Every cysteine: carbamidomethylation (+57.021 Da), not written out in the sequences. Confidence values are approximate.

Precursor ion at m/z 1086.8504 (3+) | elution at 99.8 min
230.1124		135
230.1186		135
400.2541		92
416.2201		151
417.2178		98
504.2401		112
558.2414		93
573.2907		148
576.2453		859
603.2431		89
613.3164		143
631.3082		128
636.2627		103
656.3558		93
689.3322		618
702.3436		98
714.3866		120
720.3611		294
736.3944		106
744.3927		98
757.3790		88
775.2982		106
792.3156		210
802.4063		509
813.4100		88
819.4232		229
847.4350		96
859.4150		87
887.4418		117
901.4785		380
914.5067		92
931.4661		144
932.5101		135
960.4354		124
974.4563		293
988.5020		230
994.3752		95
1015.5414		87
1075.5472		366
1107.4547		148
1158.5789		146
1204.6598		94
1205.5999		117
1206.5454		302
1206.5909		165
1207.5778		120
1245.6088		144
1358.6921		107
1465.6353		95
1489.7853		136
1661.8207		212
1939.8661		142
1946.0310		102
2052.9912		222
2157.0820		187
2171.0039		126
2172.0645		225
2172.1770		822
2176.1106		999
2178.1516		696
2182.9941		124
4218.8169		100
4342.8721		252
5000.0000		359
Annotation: [(416.2201, "y4"), (576.2453, "y5"), (689.3322, "y6"), (802.4063, "y7"), (901.4785, "y8"), (988.5020, "y9"), (1075.5472, "y10"), (1206.5909, "y11"), (1489.7853, "y14"), (792.3156, "b7"), (994.3752, "b9"), (1107.4547, "b10"), (1206.5454, "b11"), (1939.8661, "b19"), (2052.9912, "b20"), (558.2414, "y5-H2O"), (1358.6921, "y13-H2O"), (736.3944, "y14-H2O++"), (775.2982, "b7-NH3")]
Match: NYDGDVQSDIVAQGYGSLGLMSSVLICPDGK, 90%
Modifications: only the fixed ones
Calculated mass: 3257.5220 Da
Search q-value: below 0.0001
Measured neutral mass: 3257.529 Da

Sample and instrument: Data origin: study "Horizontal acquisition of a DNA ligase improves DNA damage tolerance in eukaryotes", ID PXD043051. Source organism: Adineta vaga. Recorded for this sample: material: whole animal soluble protein extract. The proteins had been digested by trypsin. Run on timsTOF Pro.